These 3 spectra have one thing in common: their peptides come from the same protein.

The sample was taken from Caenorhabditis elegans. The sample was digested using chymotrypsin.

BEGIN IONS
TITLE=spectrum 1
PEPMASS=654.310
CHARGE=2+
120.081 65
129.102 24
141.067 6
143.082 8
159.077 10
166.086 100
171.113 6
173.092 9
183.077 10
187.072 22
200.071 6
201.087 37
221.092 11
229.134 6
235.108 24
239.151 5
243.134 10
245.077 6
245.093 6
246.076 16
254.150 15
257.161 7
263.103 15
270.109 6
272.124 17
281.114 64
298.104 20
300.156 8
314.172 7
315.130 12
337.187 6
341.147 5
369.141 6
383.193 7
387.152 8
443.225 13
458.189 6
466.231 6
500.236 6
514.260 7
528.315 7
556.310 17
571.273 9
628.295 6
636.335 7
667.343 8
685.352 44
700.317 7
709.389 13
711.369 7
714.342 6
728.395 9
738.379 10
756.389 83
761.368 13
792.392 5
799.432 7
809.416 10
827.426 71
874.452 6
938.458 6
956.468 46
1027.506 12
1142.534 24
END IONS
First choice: KQGELEAAEADF, confident
Annotated peaks: y1 at 166.086, b7 at 756.389, b8 at 827.426, imm(F) at 120.081, y2 at 281.114, b9 at 956.468, b6 at 685.352, internal-EA at 201.087, b11 at 1142.534, internal-GE at 187.072, b5 at 556.310, internal-EAA at 272.124, y2-H2O at 263.103, b4 at 443.225, b10 at 1027.506, internal-QGE at 315.130, b8-H2O at 809.416, internal-EA-H2O at 183.077, b7-H2O at 738.379, internal-GE-CO at 159.077, internal-EL at 243.134, internal-EA-CO at 173.092, a7 at 728.395, b6-H2O at 667.343, internal-AEAD at 387.152, internal-GEL at 300.156, internal-AA at 143.082, internal-LEA at 314.172, b2 at 257.161, a8 at 799.432, a5 at 528.315, b10²⁺ at 514.260, b9-H2O at 938.458, b2-H2O at 239.151

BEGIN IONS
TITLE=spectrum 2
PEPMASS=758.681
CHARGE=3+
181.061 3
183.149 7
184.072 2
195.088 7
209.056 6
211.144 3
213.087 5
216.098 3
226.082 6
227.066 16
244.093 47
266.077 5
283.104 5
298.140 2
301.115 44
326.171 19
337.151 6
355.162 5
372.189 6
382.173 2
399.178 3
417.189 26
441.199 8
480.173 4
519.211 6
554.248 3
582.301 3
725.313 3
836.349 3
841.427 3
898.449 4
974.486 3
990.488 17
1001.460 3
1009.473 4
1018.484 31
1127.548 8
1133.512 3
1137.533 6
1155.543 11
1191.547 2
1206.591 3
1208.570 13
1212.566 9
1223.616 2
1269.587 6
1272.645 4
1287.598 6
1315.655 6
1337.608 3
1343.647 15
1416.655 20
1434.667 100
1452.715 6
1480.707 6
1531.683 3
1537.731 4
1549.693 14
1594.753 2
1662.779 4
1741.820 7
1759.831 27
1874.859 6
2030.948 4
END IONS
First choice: DQGVDPLDPEAQRQGGGHHGGF, confident
Annotated peaks: y14 at 1434.667, b2 at 244.093, b3 at 301.115, y17 at 1759.831, y4 at 417.189, y14-H2O at 1416.655, internal-DPL at 326.171, b2-NH3 at 227.066, y12 at 1208.570, internal-DPLD at 441.199, y17-H2O at 1741.820, internal-PL-CO at 183.149, internal-GH at 195.088, y18 at 1874.859, b2-H2O at 226.082, y11 at 1137.533, b3-H2O at 283.104, internal-DP at 213.087, y16 at 1662.779, y10 at 1009.473, y20 at 2030.948, y4-H2O at 399.178, a2 at 216.098, internal-PL at 211.144, y13 at 1337.608, y5 at 554.248, y9-NH3 at 836.349, y8 at 725.313, internal-PEAQR at 582.301, internal-PEA at 298.140, y12-NH3 at 1191.547, b4-H2O at 382.173

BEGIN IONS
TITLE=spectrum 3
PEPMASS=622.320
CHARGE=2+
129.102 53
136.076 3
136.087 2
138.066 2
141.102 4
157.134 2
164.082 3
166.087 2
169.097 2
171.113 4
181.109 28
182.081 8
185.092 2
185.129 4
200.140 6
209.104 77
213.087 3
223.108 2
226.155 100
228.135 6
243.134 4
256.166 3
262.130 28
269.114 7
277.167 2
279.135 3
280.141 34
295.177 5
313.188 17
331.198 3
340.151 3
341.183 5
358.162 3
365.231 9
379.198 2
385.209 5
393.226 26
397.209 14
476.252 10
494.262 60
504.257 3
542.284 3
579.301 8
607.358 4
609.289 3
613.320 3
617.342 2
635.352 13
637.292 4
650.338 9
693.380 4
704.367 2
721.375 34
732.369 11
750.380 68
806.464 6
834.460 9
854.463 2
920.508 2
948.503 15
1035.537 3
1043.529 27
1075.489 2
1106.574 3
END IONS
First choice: HAAIELDPKSY, confident
Annotated peaks: internal-PK at 226.155, b2 at 209.104, b7 at 750.380, y4 at 494.262, b3 at 280.141, b3-H2O at 262.130, a2 at 181.109, b4 at 393.226, internal-PKS at 313.188, y3 at 397.209, b6 at 635.352, b7-H2O at 732.369, y4-H2O at 476.252, a4 at 365.231, y1 at 182.081, y2 at 269.114, internal-DPK at 341.183, internal-AAIE at 385.209, internal-PKS-H2O at 295.177, a6 at 607.358, internal-IE at 243.134, internal-AI at 185.129, internal-AAI at 256.166, internal-ELD at 358.162, internal-ELD-H2O at 340.151, internal-DP at 213.087, y9 at 1035.537, p-H2O²⁺ at 613.320, b5-H2O at 504.257, imm(Y) at 136.076, y10 at 1106.574, y5 at 609.289, internal-DP-CO at 185.092, y6-H2O at 704.367, b6-H2O at 617.342, internal-AI-CO at 157.134, y3-H2O at 379.198

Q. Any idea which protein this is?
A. J domain-containing protein (dnj-7, P91189).

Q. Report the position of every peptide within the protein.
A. HAAIELDPKSY (50-60), KQGELEAAEADF (106-117), DQGVDPLDPEAQRQGGGHHGGF (444-465).

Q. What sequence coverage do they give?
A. Together they cover 45 out of 491 residues (9%).